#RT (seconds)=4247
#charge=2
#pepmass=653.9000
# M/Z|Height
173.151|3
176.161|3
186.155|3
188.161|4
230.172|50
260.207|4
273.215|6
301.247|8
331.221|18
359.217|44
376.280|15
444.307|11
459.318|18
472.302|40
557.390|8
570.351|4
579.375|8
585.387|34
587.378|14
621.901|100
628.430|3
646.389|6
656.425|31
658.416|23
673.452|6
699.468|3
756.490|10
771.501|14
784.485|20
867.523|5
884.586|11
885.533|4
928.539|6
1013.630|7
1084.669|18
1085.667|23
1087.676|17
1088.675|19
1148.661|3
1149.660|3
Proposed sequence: [TMT6plex]-ELLAQM[Oxidation]K[TMT6plex] [99%]
Chemical formula: C52[13C]8H105N11[15N]2O16S
Share of listed intensity explained: 75%
Bond coverage: 6 of 6
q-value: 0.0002
Protein match: Prokaryotic membrane lipoprotein lipid attachment site profile (Dhaf_4456, B8FVQ8)
Organism: Desulfitobacterium hafniense
Order not fixed by the main ion series: none
Fragment assignments:
| m/z | ion |
|---|---|
| 230.172 | tag ion |
| 331.221 | a1 |
| 359.217 | b1 |
| 376.280 | y1 |
| 444.307 | a2 |
| 459.318 | y2-CH4SO |
| 472.302 | b2 |
| 557.390 | a3 |
| 585.387 | b3 |
| 587.378 | y3-CH4SO |
| 621.901 | precursor-CH4SO++ |
| 628.430 | a4 |
| 656.425 | b4 |
| 658.416 | y4-CH4SO |
| 756.490 | a5 |
| 771.501 | y5-CH4SO |
| 784.485 | b5 |
| 867.523 | b6-CH4SO |
| 884.586 | y6-CH4SO |

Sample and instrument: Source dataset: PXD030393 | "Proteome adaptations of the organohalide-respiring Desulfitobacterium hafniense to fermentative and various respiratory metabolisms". organism=Desulfitobacterium hafniense DCB-2. The sample: strain: DCB-2; material: cells; extract: OFF-Gel peptide fraction; fraction: 07. The digest was prepared with trypsin. Fragmentation by HCD; spectra measured on Orbitrap Fusion Lumos.